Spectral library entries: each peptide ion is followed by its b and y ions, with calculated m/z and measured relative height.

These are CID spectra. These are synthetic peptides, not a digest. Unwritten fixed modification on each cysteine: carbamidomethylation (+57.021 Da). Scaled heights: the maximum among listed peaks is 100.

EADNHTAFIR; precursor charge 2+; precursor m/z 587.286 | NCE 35
175.1190 9 y1+
201.0870 1 b2+
284.1115 1 b5++
288.2030 12 y2+
304.1818 1 y5++
316.1139 2 b3+
370.1539 1 b7++
372.7112 16 y6++
429.7327 72 y7++
430.1569 72 b4+
435.2714 37 y3+
487.2462 64 y8++
500.2302 4 b9++
506.3085 59 y4+
522.7647 71 y9++
567.2158 35 b5+
607.3562 100 y5+
668.2634 15 b6+
739.3005 16 b7+
744.4152 43 y6+
858.4581 14 y7+
886.3690 10 b8+
973.4850 12 y8+
999.4531 20 b9+
1044.5221 1 y9+

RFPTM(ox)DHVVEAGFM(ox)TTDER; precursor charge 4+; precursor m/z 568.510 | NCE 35
175.1190 2 y1+
201.1184 2 b3++
210.0979 1 y3++
260.6217 1 y4++
301.1377 1 b7+++
304.1616 23 y2+
304.1768 23 b2+
311.1456 3 y5++
325.1600 1 b5++
334.1605 1 b8+++
367.1833 4 b9+++
382.6734 2 b6++
384.6633 13 y6++
401.2296 2 b3+
410.1975 2 b10+++
419.1885 18 y3+
451.2029 5 b7++
452.8837 7 b12+++
458.1975 5 y7++
486.7082 6 y8++
500.7371 8 b8++
501.9065 15 b13+++
502.2773 15 b4+
503.2330 6 y13+++
520.2361 14 y4+
522.2267 4 y9++
541.5754 5 y14+++
550.2713 30 b9++
550.9183 100 b14+++
584.6008 12 b15+++
590.5872 5 y15+++
614.7926 9 b10++
618.2834 7 b16+++
621.2839 28 y5+
624.2697 2 y16+++
636.2823 2 y11++
649.3126 1 b5+
650.3112 50 b11++
656.6206 3 y17+++
656.6257 3 b17+++
678.8219 84 b12++
685.8165 3 y12++
699.6399 3 b18+++
752.3561 62 b13++
754.3459 3 y13++
764.3396 3 b6+
768.3193 16 y6+
825.8738 11 b14++
876.3976 2 b15++
901.3985 1 b7+
915.3876 1 y7+
935.9009 1 y16++
972.4091 1 y8+
984.4273 1 y17++
984.4349 1 b17++
1000.4669 1 b8+
1099.5353 1 b9+
1356.6365 1 b12+

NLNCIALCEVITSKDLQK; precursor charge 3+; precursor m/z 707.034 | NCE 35
228.1343 3 b2+
252.1448 1 y4++
275.1714 1 y2+
316.1923 1 y5++
342.1772 1 b3+
388.2554 1 y3+
410.2322 1 y7++
466.7742 1 y8++
502.2079 2 b4+
503.2824 1 y4+
516.3084 1 y9++
580.8297 1 y10++
615.2919 2 b5+
631.3774 3 y5+
660.8450 3 y11++
686.3290 2 b6+
717.3871 4 y12++
718.4094 1 y6+
752.9056 12 y13++
799.4131 1 b7+
809.4476 15 y14++
819.4570 1 y7+
889.4630 26 y15++
922.9659 1 b16++
932.5411 1 y8+
946.4844 100 y16++
959.4437 1 b8+
986.9952 1 b17++
1003.0265 1 y17++
1031.6095 1 y9+
1088.4863 1 b9+
1160.6521 1 y10+
1187.5547 1 b10+
1300.6388 1 b11+
1320.6827 1 y11+
1401.6865 1 b12+
1433.7668 1 y12+
1488.7185 1 b13+
1504.8040 1 y13+
1617.8881 1 y14+

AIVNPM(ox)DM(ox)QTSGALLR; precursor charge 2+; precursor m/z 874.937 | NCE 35
284.1969 1 b3+
288.2030 3 y2+
398.2398 4 b4+
401.2871 7 y3+
423.2456 1 y8++
472.3242 3 y4+
495.2926 1 b5+
496.7633 1 y9++
529.3456 8 y5+
554.2768 1 y10++
616.3777 12 y6+
627.7945 4 y11++
642.3279 2 b6+
676.3209 100 y12++
717.4254 8 y7+
733.3423 82 y13++
757.3549 4 b7+
782.8765 19 y14++
839.4186 3 y15++
845.4839 8 y8+
904.3903 2 b8+
992.5193 9 y9+
1032.4489 4 b9+
1107.5463 9 y10+
1133.4966 5 b10+
1220.5286 3 b11+
1254.5817 2 y11+
1277.5500 4 b12+
1348.5872 4 b13+
1351.6344 37 y12+
1461.6713 4 b14+
1465.6774 8 y13+
1564.7458 1 y14+
1574.7552 4 b15+

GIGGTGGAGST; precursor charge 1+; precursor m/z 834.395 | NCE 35
264.1190 1 y3+
285.1557 1 b4+
335.1561 1 y4+
386.2034 1 b5+
392.1776 4 y5+
443.2249 2 b6+
449.1991 17 y6+
500.2463 4 b7+
550.2467 12 y7+
571.2834 20 b8+
607.2682 16 y8+
628.3049 36 b9+
664.2897 100 y9+
715.3369 32 b10+
777.3737 2 y10+

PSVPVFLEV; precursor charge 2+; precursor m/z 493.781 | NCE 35
185.0921 1 b2+
247.1288 12 y2+
284.1605 10 b3+
360.2129 65 y3+
381.2133 5 b4+
480.2816 44 b5+
507.2813 30 y4+
606.3497 1 y5+
627.3501 100 b6+
703.4025 22 y6+
740.4341 37 b7+
869.4767 31 b8+
889.5029 1 y8+

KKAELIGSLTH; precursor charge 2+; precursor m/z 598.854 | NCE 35
257.1244 25 y2+
257.1972 25 b2+
314.1767 4 y6++
328.2343 4 b3+
342.2262 1 b6++
370.2085 25 y3+
370.7187 25 y7++
370.7369 25 b7++
414.2529 2 b8++
435.2400 2 y8++
457.2405 18 y4+
457.2769 18 b4+
470.7585 8 y9++
514.2620 62 y5+
534.8060 83 y10++
570.3610 26 b5+
627.3461 33 y6+
683.4450 47 b6+
740.4301 45 y7+
740.4665 45 b7+
827.4985 20 b8+
869.4727 17 y8+
940.5098 100 y9+
940.5826 100 b9+
1041.6302 73 b10+
1068.6047 22 y10+

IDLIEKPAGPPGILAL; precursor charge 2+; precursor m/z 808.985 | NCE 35
229.1183 1 b2+
316.2231 3 y3+
342.2024 18 b3+
429.3072 1 y4+
455.2864 12 b4+
469.2713 1 b9++
486.3286 1 y5+
517.3239 1 y11++
566.3240 3 b11++
581.8452 2 y12++
583.3813 5 y6+
584.3290 33 b5+
594.8348 4 b12++
638.3872 12 y13++
651.3768 17 b13++
680.4341 32 y7+
694.9292 16 y14++
707.9188 34 b14++
712.4240 40 b6+
737.4556 25 y8+
743.4374 55 b15++
752.4427 2 y15++
880.5139 24 b8+
905.5455 100 y10+
937.5353 26 b9+
1033.6405 30 y11+
1034.5880 15 b10+
1131.6409 1 b11+
1162.6830 40 y12+
1188.6624 4 b12+
1275.7671 5 y13+
1301.7463 28 b13+
1388.8512 1 y14+
1414.8304 3 b14+
1485.8676 1 b15+
1503.8781 1 y15+

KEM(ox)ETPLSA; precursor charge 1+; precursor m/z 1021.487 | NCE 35
387.2238 24 y4+
405.1802 2 b3+
488.2715 13 y5+
534.2228 8 b4+
617.3141 92 y6+
635.2705 100 b5+
764.3495 9 y7+
845.4073 63 b7+
893.3921 6 y8+
932.4393 79 b8+

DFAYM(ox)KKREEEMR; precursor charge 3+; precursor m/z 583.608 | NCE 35
175.1190 11 y1+
218.1047 2 y3++
263.1026 17 b2+
282.6259 3 y4++
306.1594 36 y2+
334.1397 12 b3+
347.1472 2 y5++
425.1978 13 y6++
435.2020 9 y3+
489.2453 26 y7++
497.2031 15 b4+
553.2928 57 y8++
593.2897 9 b9++
626.8105 19 y9++
644.2385 7 b5+
657.8110 12 b10++
693.2872 9 y5+
708.3421 54 y10++
722.3323 47 b11++
743.8607 100 y11++
772.3334 8 b6+
817.3949 6 y12++
849.3883 2 y6+
900.4284 3 b7+
977.4833 1 y7+
1056.5295 1 b8+
1415.6770 1 y10+

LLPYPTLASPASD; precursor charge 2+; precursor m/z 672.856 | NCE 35
221.0768 5 y2+
227.1754 3 b2+
292.1139 1 y3+
324.2282 3 b3+
389.1667 31 y4+
476.1987 100 y5+
487.2915 30 b4+
547.2358 34 y6+
584.3442 5 b5+
660.3199 8 y7+
685.3920 5 b6+
761.3676 3 y8+
798.4760 39 b7+
858.4203 81 y9+
869.5131 99 b8+
956.5452 32 b9+
1021.4836 1 y10+
1053.5979 1 b10+
1118.5364 5 y11+
1124.6350 10 b11+
1211.6670 3 b12+
1231.6205 1 y12+